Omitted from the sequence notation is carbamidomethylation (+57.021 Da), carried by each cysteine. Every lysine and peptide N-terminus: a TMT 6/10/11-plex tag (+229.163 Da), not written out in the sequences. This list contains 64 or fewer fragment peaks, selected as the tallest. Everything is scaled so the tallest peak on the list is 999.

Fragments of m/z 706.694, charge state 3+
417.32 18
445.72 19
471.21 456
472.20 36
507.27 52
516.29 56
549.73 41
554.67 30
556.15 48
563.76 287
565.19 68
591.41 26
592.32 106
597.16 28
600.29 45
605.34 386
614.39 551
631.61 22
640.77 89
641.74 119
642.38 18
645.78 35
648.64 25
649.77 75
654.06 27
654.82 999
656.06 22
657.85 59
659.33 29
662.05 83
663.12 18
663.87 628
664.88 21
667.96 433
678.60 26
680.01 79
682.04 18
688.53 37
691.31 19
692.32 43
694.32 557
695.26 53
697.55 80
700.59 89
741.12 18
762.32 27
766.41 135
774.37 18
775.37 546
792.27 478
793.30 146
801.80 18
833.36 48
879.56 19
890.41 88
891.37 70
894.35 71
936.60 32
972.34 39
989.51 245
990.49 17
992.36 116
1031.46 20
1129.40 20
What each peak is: 471.21 -> y4; 792.27 -> y7 +PGS[Phospho]; 992.36 -> y9 +TV; 565.19 -> y10++ +H; 762.32 -> b5; 833.36 -> b6 +A; 890.41 -> b7 +G; 989.51 -> b8 +V; 563.76 -> b9++ +H; 614.39 -> b10++ +T; 663.87 -> b11++ +V; 597.16 -> y6-H3PO4; 694.32 -> y7-H3PO4; 894.35 -> y9-H3PO4; 1031.46 -> y10-H3PO4; 516.29 -> y10-H3PO4++; 605.34 -> b10-H2O++; 654.82 -> b11-H2O++; 775.37 -> b14-H3PO4++; 700.59 -> precursor-H2O+++; 472.20 -> y4 isotope; 793.30 -> y7 isotope; 990.49 -> b8 isotope
Top hit: AQFSVAGVHTVPGS[Phospho]PQAR
Confidence: high, 99%
Mods: phosphorylation on S14
Formula: C87[13C]4H146N26[15N]O29P
Cleavages seen: 8 of 17
Protein's organism: Homo sapiens
Residues the ladder does not order: A1-V5, P12-S14, P15-R18

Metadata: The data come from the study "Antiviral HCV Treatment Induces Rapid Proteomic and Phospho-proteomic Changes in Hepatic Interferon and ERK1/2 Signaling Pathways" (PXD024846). The sample was sourced from Homo sapiens. Sample conditions: material: liver biopsy; clinical group: chronic hepatitis C virus infection; treatment: before and after direct-acting antiviral therapy mixed in TMT plex. Mass spectrometer: Orbitrap Fusion. Fragment m/z values are accurate only to about 0.5.